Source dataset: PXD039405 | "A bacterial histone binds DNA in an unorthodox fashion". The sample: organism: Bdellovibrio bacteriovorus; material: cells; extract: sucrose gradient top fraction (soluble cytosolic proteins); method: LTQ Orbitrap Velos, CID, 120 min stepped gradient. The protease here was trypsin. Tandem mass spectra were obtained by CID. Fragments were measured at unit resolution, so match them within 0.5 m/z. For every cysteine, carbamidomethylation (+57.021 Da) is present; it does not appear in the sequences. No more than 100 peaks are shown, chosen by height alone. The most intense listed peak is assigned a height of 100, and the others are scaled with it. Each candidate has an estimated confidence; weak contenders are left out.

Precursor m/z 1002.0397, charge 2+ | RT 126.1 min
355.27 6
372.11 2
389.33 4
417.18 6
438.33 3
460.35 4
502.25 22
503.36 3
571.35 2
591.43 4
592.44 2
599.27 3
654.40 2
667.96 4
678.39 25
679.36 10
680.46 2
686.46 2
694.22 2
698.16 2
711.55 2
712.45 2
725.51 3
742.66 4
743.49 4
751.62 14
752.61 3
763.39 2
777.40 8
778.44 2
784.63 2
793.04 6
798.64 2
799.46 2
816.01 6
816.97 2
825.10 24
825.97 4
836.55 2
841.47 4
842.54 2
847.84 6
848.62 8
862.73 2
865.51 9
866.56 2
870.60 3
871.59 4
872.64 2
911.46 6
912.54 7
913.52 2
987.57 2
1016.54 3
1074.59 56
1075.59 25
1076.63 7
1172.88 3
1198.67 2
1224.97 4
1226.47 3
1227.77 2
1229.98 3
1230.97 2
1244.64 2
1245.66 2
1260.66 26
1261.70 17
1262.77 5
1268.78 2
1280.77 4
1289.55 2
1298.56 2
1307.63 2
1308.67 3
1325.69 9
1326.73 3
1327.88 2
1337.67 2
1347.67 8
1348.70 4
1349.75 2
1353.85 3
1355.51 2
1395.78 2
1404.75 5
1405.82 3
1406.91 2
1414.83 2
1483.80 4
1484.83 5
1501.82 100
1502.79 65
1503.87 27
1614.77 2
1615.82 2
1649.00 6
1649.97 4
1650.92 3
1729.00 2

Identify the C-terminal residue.
That is lysine (K).

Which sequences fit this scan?
LLQFPGSWSPLVSMAIEK (very high, 99%)

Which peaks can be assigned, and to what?
- 1501.82: y14
- 1502.79: y14 M+1
- 1074.59: y10
- 1260.66: y11
- 1075.59: y10 M+1
- 678.39: y6
- 825.10: y15 2+
- 502.25: b4
- 1261.70: y11 M+1
- 751.62: y14 2+
- 679.36: y6 M+1
- 1325.69: b12
- 1347.67: y12
- 777.40: y7
- 912.54: b8-NH3
- 911.46: b8-H2O
- 355.27: b3
- 1404.75: y13
- 1484.83: y14-NH3
- 743.49: b7
- 591.43: y5
- 389.33: y3
- 1483.80: y14-H2O
- 1348.70: y12 M+1
- 460.35: y4
- 599.27: b5
- 1326.73: b12 M+1
- 1405.82: y13 M+1
- 503.36: b4 M+1
- 1308.67: b12-NH3
- 725.51: b7-H2O
- 1016.54: b9
- 1198.67: a11
- 987.57: y9
- 372.11: y3-NH3
- 1615.82: b15 M+1
- 778.44: y7 M+1
- 1614.77: b15
- 592.44: y5 M+1
- 913.52: b8-NH3 M+1

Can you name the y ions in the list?
y3, y4, y5, y6, y7, y9, y10, y11, y12, y13, y14 and y15.

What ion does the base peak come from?
The m/z 1501.82 peak is y14, meaning the last 14 residues (PGSWSPLVSMAIEK), charge 1+.

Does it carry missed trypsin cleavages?
None present.